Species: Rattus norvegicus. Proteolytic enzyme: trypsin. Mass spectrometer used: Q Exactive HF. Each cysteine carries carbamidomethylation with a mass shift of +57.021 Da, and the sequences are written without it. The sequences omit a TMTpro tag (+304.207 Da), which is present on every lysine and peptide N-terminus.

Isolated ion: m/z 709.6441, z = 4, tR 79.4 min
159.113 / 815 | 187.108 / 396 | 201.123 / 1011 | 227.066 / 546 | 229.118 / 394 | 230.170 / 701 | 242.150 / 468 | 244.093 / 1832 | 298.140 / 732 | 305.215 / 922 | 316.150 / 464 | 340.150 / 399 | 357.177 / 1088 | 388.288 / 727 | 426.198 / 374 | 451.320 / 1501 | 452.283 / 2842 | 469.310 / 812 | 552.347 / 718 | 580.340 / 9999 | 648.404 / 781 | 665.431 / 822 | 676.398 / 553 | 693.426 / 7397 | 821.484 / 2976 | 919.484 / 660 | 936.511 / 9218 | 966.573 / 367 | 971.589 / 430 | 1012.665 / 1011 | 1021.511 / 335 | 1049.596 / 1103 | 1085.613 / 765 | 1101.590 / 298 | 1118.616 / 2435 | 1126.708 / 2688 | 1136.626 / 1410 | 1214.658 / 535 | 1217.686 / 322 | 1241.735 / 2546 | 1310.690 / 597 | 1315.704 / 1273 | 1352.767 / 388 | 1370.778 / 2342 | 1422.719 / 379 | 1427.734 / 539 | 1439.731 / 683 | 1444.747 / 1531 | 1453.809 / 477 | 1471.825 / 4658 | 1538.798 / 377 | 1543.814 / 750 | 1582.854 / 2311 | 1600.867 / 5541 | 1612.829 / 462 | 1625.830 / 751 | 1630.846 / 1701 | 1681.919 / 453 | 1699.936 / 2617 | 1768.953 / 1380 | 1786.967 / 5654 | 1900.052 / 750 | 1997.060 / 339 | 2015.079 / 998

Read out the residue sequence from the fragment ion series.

The 4+ precursor at m/z 709.6441 corresponds to a neutral mass of 2834.547 Da.

y ladder, starting at 19.018 for water plus a proton, read from the C-terminus:
y1 451.320: +432.302 = K(+304.21)
y3 1012.665: +561.345 = maybe E + K(+304.21); order not shown
y4 1126.708: +114.043 = N
y5 1241.735: +115.027 = D
y6 1370.778: +129.043 = E
y7 1471.825: +101.047 = T
y8 1600.867: +129.042 = E
y9 1699.936: +99.069 = V
y10 1786.967: +87.031 = S
y11 1900.052: +113.085 = L/I
y12 2015.079: +115.027 = D
Gap between the last y ion and the whole peptide (MH+): 820.48 = an unread stretch

b series, reading in from the N-terminus, initial value a proton (1.007):
b1 452.283: +451.276 = F with the terminal +304.21
b2 580.340: +128.057 = Q
b3 693.426: +113.086 = L/I
b4 821.484: +128.058 = Q
b5 936.511: +115.027 = D
b6 1049.596: +113.085 = L/I
b7 1136.626: +87.030 = S

Sequence with mass gaps: FQLQDLSVETEDN[gap 561.345]K. L stands for leucine or isoleucine, which have the same mass.

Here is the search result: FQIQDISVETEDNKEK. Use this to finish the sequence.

561.345 = K[TMTpro]E (calculated 561.345)
The whole peptide comes to 2834.548 Da, against 2834.547 measured.

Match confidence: 99%
Marked peaks: b2 = 580.340 | b5 = 936.511 | b3 = 693.426 | y10 = 1786.967 | y8 = 1600.867 | y7 = 1471.825 | b4 = 821.484 | b1 = 452.283 | y4 = 1126.708 | y9 = 1699.936 | y5 = 1241.735 | b7-18 = 1118.616 | y6 = 1370.778 | y8-18 = 1582.854 | int QD = 244.093 | y1 = 451.320 | b7 = 1136.626 | y10-18 = 1768.953 | b6 = 1049.596 | int IQD = 357.177 | int IS = 201.123 | y3 = 1012.665 | y12 = 2015.079 | cleaved tag = 305.215 | a3 = 665.431 | int SV-28 = 159.113 | y11 = 1900.052 | int DIS-18 = 298.140 | a2 = 552.347 | b5-17 = 919.484 | b3-17 = 676.398 | y7-18 = 1453.809 | int QI = 242.150 | int DIS = 316.150 | y9-18 = 1681.919 | int SV = 187.108 | int DI = 229.118 | y6-18 = 1352.767 | y12-18 = 1997.060 | b8-18 = 1217.686